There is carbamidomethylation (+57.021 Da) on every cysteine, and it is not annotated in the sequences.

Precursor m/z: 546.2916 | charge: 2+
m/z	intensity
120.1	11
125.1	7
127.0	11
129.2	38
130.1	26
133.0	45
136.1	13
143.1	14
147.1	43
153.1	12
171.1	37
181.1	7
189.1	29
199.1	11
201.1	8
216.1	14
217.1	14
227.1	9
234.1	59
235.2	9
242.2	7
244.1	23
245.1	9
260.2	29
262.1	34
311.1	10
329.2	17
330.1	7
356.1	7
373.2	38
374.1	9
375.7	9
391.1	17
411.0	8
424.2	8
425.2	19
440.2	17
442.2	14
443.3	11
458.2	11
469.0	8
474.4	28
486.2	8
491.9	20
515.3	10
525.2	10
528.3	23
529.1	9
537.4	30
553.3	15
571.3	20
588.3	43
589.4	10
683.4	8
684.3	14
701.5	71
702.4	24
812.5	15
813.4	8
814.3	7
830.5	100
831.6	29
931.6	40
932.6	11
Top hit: CTELNTLIK (confidence 99%)
Elemental formula: C46H82N12O16S
Monoisotopic mass: 1090.5692 Da
Precursor error: -0.5 ppm
Explained intensity: 58%
Bond coverage: 7 of 8
Precursor neutral mass: 1090.569 Da
Order not shown by the fragments: T6-L7
Peak assignments:
y7: 830.5
y6: 701.5
a2: 234.1
a1: 133.0
y5: 588.3
y1: 147.1
y8: 931.6
y1-H2O: 129.2
y3 or b3-H2O: 373.2
b2: 262.1
prec-H2O++: 537.4
y7 13C: 831.6
y2: 260.2
y4: 474.4
y6 13C: 702.4
b2-H2O: 244.1
b3: 391.1
y7-H2O: 812.5
y8 13C: 932.6
y5 13C: 589.4
b4-H2O: 486.2
y6-H2O: 683.4
y2-H2O: 242.2

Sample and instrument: The sample analysed here came from Plasmodium berghei anka. Conditions of this sample: strain: ANKA. The fragment scans are low resolution (about ±0.5 m/z).